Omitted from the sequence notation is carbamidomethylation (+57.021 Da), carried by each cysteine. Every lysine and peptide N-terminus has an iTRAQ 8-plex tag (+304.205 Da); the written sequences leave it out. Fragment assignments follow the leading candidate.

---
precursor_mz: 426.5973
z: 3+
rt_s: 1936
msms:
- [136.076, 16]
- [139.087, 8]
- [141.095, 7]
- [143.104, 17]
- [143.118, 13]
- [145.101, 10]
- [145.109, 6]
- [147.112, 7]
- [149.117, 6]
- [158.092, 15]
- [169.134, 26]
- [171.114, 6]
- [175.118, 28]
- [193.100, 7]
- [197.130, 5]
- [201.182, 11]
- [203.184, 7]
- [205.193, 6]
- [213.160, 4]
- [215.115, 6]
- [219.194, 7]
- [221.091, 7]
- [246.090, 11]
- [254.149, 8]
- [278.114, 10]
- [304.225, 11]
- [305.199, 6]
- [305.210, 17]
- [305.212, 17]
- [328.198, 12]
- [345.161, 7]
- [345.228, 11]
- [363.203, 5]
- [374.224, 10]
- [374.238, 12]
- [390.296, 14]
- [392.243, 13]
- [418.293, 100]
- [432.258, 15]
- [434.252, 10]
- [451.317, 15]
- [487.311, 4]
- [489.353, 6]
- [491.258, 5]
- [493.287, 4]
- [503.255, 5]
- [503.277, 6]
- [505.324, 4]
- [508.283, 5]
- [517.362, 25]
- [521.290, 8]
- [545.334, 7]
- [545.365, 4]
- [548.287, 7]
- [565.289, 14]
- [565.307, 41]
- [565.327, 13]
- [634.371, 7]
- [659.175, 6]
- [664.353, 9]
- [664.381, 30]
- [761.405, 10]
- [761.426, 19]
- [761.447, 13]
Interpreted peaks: y1-NH3 = 158.092; y1 = 175.118; tag ion = 305.212; y3-NH3 = 328.198; y3 = 345.228; y4 = 432.258; b1 = 434.252; a2 = 493.287; b2-H2O = 503.277; b2 = 521.290; y5 = 545.334; b3 = 634.371
Top candidate: ESLVISGLR
Est. probability: 0.90
Alternative assignments: n/a
PTMs: only the fixed ones
Molecular formula: C49[13C]7H100N15[15N]O17
Calculated monoisotopic mass: 1276.7658 Da
Matched intensity: 18%
Measured neutral mass: 1276.770 Da
Order not fixed by the main ion series: G7-L8

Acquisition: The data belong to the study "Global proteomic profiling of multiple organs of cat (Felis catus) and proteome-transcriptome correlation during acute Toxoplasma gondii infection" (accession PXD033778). The sample derives from Felis catus. Sample details: time: 7 days post-infection. Digestion of the proteins employed trypsin. What were the spectra measured on? TripleTOF 5600.